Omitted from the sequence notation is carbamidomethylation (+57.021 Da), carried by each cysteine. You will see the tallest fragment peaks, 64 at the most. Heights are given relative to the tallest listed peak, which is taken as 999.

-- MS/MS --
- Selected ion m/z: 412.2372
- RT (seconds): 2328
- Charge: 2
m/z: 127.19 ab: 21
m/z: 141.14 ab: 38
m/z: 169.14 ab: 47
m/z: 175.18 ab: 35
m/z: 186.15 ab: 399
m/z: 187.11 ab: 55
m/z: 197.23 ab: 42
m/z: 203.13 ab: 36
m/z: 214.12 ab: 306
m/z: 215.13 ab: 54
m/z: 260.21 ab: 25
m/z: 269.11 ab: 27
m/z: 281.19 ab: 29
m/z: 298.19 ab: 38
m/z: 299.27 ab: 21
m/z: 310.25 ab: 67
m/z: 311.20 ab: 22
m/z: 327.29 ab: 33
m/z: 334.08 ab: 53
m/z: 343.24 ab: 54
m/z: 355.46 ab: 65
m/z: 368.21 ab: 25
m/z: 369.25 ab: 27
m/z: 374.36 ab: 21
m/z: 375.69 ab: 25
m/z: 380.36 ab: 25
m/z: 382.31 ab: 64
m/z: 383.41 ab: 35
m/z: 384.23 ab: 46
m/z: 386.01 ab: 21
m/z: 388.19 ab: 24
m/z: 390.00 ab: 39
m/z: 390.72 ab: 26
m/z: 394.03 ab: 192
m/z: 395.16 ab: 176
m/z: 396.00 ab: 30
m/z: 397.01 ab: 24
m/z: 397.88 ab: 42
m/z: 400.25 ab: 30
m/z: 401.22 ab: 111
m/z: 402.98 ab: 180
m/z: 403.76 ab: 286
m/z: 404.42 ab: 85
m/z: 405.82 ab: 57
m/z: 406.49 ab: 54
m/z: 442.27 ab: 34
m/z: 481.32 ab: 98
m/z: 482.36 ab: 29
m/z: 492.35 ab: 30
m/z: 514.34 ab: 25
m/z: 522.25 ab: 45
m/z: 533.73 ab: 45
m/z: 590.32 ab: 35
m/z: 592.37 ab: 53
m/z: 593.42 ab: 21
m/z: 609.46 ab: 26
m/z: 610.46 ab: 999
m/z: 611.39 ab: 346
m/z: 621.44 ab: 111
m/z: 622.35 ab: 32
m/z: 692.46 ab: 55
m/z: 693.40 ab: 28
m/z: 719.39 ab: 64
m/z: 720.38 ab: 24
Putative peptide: NVEVLHL (98%)
Molecular formula: C37H62N10O11
Calculated monoisotopic mass: 822.4600 Da
Precursor error: -0.1 ppm
Share of listed intensity explained: 48%
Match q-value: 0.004
Order taken from the database: N1-V2, L5-H6
Interpreted peaks: a2 (186.15), b2-NH3 (197.23), b2 (214.12), b3 (343.24), y3 (382.31), b4 (442.27), y4 (481.32), y4 M+1 (482.36), y5-H2O (592.37), y5-H2O M+1 (593.42), y5 (610.46), y5 M+1 (611.39), b6 (692.46), b6 M+1 (693.40)

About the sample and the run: Sample conditions: run type: standard; material: synthetic tryptic peptide pool. MS instrument: Orbitrap Fusion ETD | fragmentation: CID. Fragment m/z values are accurate only to about 0.5. No biological sample was used; the peptides were synthesised.